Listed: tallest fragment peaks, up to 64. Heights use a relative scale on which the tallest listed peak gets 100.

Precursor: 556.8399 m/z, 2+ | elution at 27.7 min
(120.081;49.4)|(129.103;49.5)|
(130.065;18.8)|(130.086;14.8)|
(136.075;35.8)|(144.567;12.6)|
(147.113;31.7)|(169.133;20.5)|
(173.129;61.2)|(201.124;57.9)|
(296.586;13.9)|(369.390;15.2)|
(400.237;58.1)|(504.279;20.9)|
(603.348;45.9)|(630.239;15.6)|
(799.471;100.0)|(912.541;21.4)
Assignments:
| m/z | ion |
|---|---|
| 147.113 | y1 +K |
| 504.279 | y4 +TQQ |
| 603.348 | y5 +V |
| 799.471 | y7 +PV |
| 400.237 | y7^2+ |
| 201.124 | b2 +SI |
| 129.103 | y1-H2O |
| 130.086 | y1-NH3 |
| 173.129 | a2 |
Proposed peptide: SIIPVVTQQK
Reliability: confident
Modified residues: none | Chemical formula: C50H89N13O15 | Mass error: +4.6 ppm | Intensity explained: 68% | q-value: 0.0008 | Precursor neutral mass: 1111.665 Da | Order taken from the database: S1-I2, P4-V5, T7-Q9

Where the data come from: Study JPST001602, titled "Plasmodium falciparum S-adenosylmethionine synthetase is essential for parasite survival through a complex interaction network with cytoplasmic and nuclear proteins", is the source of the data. Digestion was done with trypsin. Method used for fragmentation: HCD.